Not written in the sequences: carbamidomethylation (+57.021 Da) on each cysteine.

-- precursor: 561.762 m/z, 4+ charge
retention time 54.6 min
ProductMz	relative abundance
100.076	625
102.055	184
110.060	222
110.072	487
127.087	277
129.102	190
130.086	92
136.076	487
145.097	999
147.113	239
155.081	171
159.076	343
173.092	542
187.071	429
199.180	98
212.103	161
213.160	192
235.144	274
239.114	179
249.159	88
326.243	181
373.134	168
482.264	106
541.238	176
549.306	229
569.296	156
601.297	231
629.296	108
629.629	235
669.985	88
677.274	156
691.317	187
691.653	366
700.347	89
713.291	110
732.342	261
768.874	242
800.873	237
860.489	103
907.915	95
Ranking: {"ATGEADVHFDTHEDAVAAM[Oxidation]LK": 0.90}
Modified residues: oxidation on M19
Formula: C95H146N26O35S
Monoisotopic mass: 2243.0165 Da
Explained intensity: 68%
Source protein: G-rich sequence factor 1 (Grsf1, Q8C5Q4)
Residues: 438-458
What each peak is:
* 147.113 = y(1)+
* 549.306 = y(5)+
* 601.297 = y(11)++
* 732.342 = y(13)++
* 800.873 = y(14)++
* 907.915 = y(16)++
* 629.296 = y(17)+++
* 691.317 = y(19)+++
* 173.092 = b(2)+
* 129.102 = y(1)-H2O+
* 130.086 = y(1)-NH3+
* 569.296 = y(11)-CH4SO++
* 700.347 = y(13)-CH4SO++
* 768.874 = y(14)-CH4SO++
* 155.081 = b(2)-H2O+
* 212.103 = b(3)-H2O+
* 145.097 = a(2)+
* 159.076 = int TG
* 187.071 = int GE
* 239.114 = int TH
* 373.134 = int GEAD
* 102.055 = imm. E
* 110.072 = imm. H
* 629.629 = y(17)+++ isotope
* 691.653 = y(19)+++ isotope

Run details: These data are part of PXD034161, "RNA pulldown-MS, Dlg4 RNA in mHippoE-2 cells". Organism(s): Mus musculus. The study seeks RNA-binding proteins that prefer m6A-modified RNA, using a biotinylated RNA bait from a known m6A site in the Dlg4 (PSD-95) mRNA 3'-UTR. Lysates of a mouse hippocampal cell line were pulled down with m6A-RNA, unmodified A-RNA or no RNA, and the eluates were compared by proteomics. The proteins were cleaved with trypsin. Which instrument? Q Exactive HF.